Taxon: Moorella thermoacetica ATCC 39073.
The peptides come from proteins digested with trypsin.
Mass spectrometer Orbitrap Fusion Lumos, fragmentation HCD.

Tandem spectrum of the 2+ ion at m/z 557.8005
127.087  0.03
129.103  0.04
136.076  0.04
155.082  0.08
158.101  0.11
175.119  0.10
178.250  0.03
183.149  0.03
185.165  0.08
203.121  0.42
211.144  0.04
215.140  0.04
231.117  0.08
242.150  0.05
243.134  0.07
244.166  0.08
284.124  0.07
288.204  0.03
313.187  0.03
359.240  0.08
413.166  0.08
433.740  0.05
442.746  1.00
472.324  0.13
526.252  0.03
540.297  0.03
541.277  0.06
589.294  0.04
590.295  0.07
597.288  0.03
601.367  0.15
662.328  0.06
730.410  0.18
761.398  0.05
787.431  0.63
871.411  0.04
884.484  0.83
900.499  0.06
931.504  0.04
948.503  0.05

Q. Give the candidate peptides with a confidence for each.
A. {"MVPGEEIAIR": 0.99}

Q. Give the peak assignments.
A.
175.119: y1
288.204: y2
359.240: y3
472.324: y4
601.367: y5
730.410: y6
787.431: y7
884.484: y8
442.746: y8(2+)
231.117: b2
433.740: y8-H2O(2+)
203.121: a2
127.087: internal PG-CO
155.082: internal PG
215.140: internal EI-CO
243.134: internal EI
284.124: internal PGE
413.166: internal PGEE
526.252: internal PGEEI
597.288: internal PGEEIA
Probably mixed in: LAGLVMGTTPR (2+, m/z 558.32): b3 242.150, y6 662.328, y7 761.398, y9 931.504